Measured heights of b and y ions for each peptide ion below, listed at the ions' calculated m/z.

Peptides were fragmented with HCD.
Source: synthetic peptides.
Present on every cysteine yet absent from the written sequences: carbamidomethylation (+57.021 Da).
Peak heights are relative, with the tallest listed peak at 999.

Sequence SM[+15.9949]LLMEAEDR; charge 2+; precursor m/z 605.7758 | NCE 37
175.119[445] (y1)
235.075[999] (b2)
290.146[235] (y2)
348.159[413] (b3)
419.188[45] (y3)
461.243[25] (b4)
490.226[284] (y4)
619.268[251] (y5)
750.309[729] (y6)
863.393[556] (y7)
976.477[573] (y8)

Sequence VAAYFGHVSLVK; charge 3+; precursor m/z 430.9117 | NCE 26
147.113[231] (y1)
171.113[357] (b2)
242.150[67] (b3)
246.181[55] (y2)
341.716[50] (y6^2+)
370.227[64] (y7^2+)
443.761[379] (y8^2+)
446.297[66] (y4)
525.293[529] (y9^2+)
545.366[65] (y5)
560.811[999] (y10^2+)
596.330[896] (y11^2+)
682.425[71] (y6)
739.446[291] (y7)
886.515[288] (y8)
1045.547[50] (b10)
1049.578[35] (y9)

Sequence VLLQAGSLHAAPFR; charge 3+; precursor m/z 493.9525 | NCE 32
175.119[592] (y1)
213.160[999] (b2)
322.187[140] (y2)
349.690[189] (y6^2+)
419.240[350] (y3)
478.259[289] (y9^2+)
490.277[364] (y4)
513.778[905] (y10^2+)
561.314[620] (y5)
577.807[447] (y11^2+)
634.349[836] (y12^2+)
698.373[524] (y6)
955.511[454] (y9)
1026.548[460] (y10)

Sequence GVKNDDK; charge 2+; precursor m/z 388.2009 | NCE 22
147.113[313] (y1)
157.097[228] (b2)
262.140[999] (y2)
310.156[473] (y5^2+)
359.690[115] (y6^2+)
377.167[40] (y3)
399.235[26] (b4)
491.210[361] (y4)
514.262[872] (b5)
619.305[860] (y5)
629.289[234] (b6)

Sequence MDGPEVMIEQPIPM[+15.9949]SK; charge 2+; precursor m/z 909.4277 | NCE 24
234.145[51] (y2)
478.233[999] (y4)
591.317[58] (y5)
629.260[295] (b6)
688.370[324] (y6)
760.300[200] (b7)
873.384[199] (b8)
945.471[301] (y8)
1002.427[65] (b9)
1058.555[284] (y9)
1130.486[98] (b10)
1189.596[428] (y10)

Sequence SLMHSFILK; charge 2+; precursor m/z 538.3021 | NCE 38
147.113[999] (y1)
201.123[579] (b2)
260.197[629] (y2)
332.164[24] (b3)
372.724[348] (y6^2+)
373.281[125] (y3)
438.244[100] (y7^2+)
469.223[346] (b4)
494.786[24] (y8^2+)
520.349[203] (y4)
556.255[452] (b5)
607.381[488] (y5)
703.323[487] (b6)
744.440[423] (y6)
816.407[215] (b7)
875.481[269] (y7)
929.491[17] (b8)